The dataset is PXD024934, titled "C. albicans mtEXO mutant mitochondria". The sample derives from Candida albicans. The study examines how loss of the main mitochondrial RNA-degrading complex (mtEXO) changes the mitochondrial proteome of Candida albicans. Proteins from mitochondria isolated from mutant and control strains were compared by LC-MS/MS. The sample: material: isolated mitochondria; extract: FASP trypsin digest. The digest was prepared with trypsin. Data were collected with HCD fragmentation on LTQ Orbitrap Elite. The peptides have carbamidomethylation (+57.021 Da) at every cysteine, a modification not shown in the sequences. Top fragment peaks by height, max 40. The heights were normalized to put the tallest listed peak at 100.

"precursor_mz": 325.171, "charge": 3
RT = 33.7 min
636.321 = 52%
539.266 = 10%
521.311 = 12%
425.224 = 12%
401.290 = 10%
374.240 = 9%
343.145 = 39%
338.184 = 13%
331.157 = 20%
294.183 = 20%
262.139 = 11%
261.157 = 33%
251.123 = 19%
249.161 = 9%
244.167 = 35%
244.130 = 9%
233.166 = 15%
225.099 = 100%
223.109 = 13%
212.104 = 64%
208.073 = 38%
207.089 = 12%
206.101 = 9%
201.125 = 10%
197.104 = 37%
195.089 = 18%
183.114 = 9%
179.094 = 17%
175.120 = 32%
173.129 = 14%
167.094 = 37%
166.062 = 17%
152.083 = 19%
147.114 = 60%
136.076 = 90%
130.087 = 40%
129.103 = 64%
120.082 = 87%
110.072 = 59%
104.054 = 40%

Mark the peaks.
104.054: M immonium
110.072: H immonium
120.082: F immonium
129.103: y1-H2O
130.087: y1-NH3
147.114: y1
173.129: a2
183.114: b2-H2O
201.125: b2
294.183: y2
338.184: b3
343.145: internal-PNM
425.224: y3
539.266: y4
636.321: y5

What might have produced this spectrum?
ISHPNMFK 0.99